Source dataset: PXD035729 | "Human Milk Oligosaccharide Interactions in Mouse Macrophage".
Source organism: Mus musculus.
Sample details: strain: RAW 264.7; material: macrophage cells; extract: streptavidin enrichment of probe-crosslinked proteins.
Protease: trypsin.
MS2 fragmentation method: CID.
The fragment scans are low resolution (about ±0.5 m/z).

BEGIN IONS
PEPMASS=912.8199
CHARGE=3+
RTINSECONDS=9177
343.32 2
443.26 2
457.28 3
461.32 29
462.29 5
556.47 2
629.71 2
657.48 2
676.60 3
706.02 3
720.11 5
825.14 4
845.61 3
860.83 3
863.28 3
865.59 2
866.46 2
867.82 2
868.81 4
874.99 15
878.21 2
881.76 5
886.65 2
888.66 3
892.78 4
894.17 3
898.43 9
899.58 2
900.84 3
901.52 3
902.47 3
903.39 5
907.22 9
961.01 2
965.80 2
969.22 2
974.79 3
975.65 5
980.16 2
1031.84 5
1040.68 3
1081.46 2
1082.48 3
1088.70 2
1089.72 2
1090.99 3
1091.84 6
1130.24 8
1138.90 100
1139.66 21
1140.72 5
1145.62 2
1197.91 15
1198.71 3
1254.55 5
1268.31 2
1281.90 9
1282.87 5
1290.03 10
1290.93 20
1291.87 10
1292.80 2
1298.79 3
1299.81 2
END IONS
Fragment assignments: no ion series assigned
Putative IDs: unknown